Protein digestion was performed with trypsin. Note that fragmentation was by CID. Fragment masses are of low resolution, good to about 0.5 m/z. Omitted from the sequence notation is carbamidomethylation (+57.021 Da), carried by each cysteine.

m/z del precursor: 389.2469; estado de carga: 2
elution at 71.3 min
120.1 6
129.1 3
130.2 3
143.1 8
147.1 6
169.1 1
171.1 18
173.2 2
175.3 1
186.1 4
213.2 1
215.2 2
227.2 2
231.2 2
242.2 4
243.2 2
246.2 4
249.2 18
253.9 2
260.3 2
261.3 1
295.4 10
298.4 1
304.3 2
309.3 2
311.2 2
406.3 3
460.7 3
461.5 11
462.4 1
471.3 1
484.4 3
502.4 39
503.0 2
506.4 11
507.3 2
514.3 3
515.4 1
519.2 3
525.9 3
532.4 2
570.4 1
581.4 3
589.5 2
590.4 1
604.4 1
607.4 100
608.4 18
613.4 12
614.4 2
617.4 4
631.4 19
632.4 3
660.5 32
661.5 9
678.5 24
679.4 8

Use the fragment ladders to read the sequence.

The precursor sits at m/z 389.2469 with charge 2+, so the neutral mass is 776.479 Da.

y ladder as read from the C-terminus, with water plus a proton (19.018) as the base:
y1 147.1: +128.1 = K/Q
y2 246.2: +99.1 = V
y4 506.4: +260.2 = a gap that fits E + M, or F + L/I, or L/I + M(+15.99), or P + Y (order open)
y5 607.4: +101.0 = T
y6 678.5: +71.1 = A
Between the last y ion and the whole peptide (MH+): 99.0 = V

b ladder (N-terminus first), start = proton (1.007):
b2 171.1: +170.1 = a gap that fits A + V, or G + L/I (order open)
b ion 532.4: +361.3 = an unread stretch
b ion 631.4: +99.0 = V
From the final b ion to the whole peptide (MH+ minus water): 128.1 = K/Q

These singly charged ions give only part of the sequence: VAT<gap 260.2>V(K/Q).

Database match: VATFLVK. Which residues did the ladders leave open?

- FL: calculated 260.152, observed 260.2
The peptide's calculated mass is 776.480 Da.

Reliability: almost certain, 99%
Annotation:
- y5, 607.4
- y6-H2O, 660.5
- y6, 678.5
- b6, 631.4
- b2, 171.1
- y5 13C, 608.4
- b6-H2O, 613.4
- y4, 506.4
- y5-H2O^2, 295.4
- a2, 143.1
- y6 13C, 679.4
- y1, 147.1
- imm(F), 120.1
- y2, 246.2
- y1-NH3, 130.2
- b5-H2O, 514.3
- y1-H2O, 129.1
- b6 13C, 632.4
- b6-H2O 13C, 614.4
- y5^2, 304.3
- b5, 532.4
- y4^2, 253.9
- y4 13C, 507.3